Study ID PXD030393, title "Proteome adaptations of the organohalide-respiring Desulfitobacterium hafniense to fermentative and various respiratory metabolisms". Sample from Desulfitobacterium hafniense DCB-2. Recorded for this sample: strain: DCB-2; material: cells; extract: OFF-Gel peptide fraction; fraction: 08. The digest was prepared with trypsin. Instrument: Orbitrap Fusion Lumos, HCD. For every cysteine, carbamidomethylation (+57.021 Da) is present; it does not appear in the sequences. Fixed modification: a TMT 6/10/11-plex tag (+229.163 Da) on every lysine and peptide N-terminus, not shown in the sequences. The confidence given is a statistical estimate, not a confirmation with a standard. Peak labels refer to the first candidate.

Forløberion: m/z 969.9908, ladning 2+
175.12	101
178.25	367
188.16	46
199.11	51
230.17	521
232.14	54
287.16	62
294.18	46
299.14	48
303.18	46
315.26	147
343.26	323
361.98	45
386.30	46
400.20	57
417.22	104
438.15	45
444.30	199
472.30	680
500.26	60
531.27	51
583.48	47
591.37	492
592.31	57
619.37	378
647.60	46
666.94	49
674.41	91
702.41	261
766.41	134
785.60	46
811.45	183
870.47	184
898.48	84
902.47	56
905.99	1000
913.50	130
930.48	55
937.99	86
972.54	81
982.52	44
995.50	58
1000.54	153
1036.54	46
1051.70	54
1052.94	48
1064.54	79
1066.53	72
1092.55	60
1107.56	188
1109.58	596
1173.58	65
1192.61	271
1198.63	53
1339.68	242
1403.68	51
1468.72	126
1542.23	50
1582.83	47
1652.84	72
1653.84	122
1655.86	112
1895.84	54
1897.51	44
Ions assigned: y1 = 175.12 | cleaved tag = 230.17 | y2 = 232.14 | internal PNS = 299.14 | y3 = 303.18 | a1 = 315.26 | b1 = 343.26 | y4-NH3 = 400.20 | y4 = 417.22 | a2 = 444.30 | b2 = 472.30 | y5-CH4SO = 500.26 | a3 = 591.37 | b3 = 619.37 | b4-CH4SO = 702.41 | b4 = 766.41 | y8-CH4SO = 811.45 | y9-CH4SO = 898.48 | b6-CH4SO = 913.50 | p-CH4SO++ = 937.99 | b7-CH4SO = 1000.54 | a7 = 1036.54 | b7 = 1064.54 | y11-CH4SO = 1109.58 | y11 = 1173.58 | y13-CH4SO = 1403.68
Best match: LEFM[Oxidation]PNSPTLM[Oxidation]NAGR, 99%
Calculated mass: 1937.9542 Da
Matched intensity: 55%
Protein match: Ribonucleoside-diphosphate reductase (Dhaf_0267, B8G0R6)
Position in protein: 79-93
Precursor neutral mass: 1937.967 Da